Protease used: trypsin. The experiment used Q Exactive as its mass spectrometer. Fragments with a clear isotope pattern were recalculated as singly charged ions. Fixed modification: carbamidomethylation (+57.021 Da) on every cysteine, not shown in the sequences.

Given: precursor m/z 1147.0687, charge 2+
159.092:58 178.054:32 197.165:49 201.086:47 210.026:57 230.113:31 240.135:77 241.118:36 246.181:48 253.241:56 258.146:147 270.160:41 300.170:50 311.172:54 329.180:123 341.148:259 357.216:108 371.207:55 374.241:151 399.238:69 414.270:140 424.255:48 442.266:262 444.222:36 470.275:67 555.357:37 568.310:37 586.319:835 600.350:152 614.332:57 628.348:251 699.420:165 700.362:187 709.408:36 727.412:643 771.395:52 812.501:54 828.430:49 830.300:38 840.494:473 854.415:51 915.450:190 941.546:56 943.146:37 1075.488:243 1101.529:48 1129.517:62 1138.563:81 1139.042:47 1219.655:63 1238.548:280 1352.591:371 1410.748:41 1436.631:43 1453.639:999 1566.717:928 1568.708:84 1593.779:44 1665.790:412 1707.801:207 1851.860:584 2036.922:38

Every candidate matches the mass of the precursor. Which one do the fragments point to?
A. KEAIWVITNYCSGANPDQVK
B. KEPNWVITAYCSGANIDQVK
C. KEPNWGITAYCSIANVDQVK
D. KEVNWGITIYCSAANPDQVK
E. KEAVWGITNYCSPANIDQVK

It is A, KEAIWVITNYCSGANPDQVK.

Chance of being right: 0.99
Marked peaks:
159.092  Imm-W
201.086  internal EA
240.135  b2-H2O
241.118  b2-NH3
246.181  y2
258.146  b2
300.170  internal IW
311.172  b3-H2O
329.180  b3
341.148  internal PDQ
357.216  y3-NH3
371.207  internal AIW
374.241  y3
399.238  internal IWV
414.270  a4
424.255  b4-H2O
442.266  b4
470.275  internal AIWV
568.310  y5-H2O
586.319  y5
600.350  a5
628.348  b5
699.420  a6
700.362  y6
709.408  b6-H2O
727.412  b6
771.395  y7
812.501  a7
828.430  y8
840.494  b7
854.415  b15++
915.450  y9
941.546  b8
1075.488  y10
1138.563  precursor-NH3++
1238.548  y11
1352.591  y12
1436.631  y13-NH3
1453.639  y13
1566.717  y14
1593.779  b14
1665.790  y15
1707.801  b15
1851.860  y16